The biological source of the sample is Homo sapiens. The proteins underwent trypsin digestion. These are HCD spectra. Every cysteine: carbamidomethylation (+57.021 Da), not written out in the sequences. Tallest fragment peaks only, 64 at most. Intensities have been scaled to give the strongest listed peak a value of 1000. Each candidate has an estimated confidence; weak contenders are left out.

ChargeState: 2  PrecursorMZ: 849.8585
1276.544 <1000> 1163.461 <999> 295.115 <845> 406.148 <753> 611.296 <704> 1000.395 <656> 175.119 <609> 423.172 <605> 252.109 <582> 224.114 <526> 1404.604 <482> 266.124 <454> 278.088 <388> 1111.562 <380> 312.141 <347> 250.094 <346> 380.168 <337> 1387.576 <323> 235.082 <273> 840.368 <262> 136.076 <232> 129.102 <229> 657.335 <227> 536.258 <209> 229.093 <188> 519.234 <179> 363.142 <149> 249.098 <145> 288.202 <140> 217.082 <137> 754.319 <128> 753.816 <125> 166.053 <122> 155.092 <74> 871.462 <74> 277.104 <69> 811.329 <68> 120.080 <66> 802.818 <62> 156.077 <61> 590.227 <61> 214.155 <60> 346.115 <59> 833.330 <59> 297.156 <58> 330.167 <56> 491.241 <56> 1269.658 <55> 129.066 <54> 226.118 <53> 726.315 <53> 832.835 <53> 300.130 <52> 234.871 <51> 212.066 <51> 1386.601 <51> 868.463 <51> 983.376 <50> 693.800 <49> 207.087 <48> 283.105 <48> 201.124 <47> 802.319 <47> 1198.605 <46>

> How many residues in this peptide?
12 residues in total.

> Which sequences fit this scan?
- [+43.0058]-NHQLYCNDCYLR, 0.99

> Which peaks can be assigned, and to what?
y1: 175.12
y2: 288.20
y4: 611.30
y6: 840.37
y7: 1000.40
y8: 1163.46
y9: 1276.54
y10: 1404.60
b2: 295.12
b3: 423.17
b4: 536.26
y7-NH3: 983.38
y10-H2O: 1386.60
y10-NH3: 1387.58
y10-H2O^2: 693.80
b2-H2O: 277.10
b2-NH3: 278.09
b3-NH3: 406.15
b4-NH3: 519.23
internal HQ: 266.12
imm. Y: 136.08